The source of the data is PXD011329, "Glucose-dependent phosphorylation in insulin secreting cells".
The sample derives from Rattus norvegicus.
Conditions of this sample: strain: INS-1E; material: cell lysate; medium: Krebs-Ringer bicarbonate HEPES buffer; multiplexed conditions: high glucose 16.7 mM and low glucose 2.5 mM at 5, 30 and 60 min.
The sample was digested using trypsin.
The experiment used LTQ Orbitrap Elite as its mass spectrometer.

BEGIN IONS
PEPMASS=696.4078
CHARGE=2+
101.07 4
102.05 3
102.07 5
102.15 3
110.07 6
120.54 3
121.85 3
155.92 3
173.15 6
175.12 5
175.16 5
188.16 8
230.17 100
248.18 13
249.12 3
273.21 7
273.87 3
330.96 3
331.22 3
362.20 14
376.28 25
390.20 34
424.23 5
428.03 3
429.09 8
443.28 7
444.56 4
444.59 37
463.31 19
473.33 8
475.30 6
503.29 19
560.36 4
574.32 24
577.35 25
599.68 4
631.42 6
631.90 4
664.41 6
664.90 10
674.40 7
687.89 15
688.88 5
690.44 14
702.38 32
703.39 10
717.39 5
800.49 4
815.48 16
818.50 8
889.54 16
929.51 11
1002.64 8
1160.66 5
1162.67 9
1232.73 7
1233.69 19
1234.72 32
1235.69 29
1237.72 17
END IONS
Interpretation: (+229.16)-C(+57.02)LAQINSK(+229.16) - 99%
Calculated mass: 1390.8008 Da | Precursor mass error: +0.2 ppm | Bond coverage: 7 of 7 | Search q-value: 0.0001 | Order not fixed by the main ion series: none
Annotation:
whole tag: 230.17
b1: 390.20
b4: 702.38
y1: 376.28
y3: 577.35
b3: 574.32
y2: 463.31
b2: 503.29
y6: 889.54
prec-NH3^2: 687.89
a1: 362.20
y4: 690.44
b6: 929.51
a2: 475.30
y5-H2O: 800.49
immonium Q: 101.07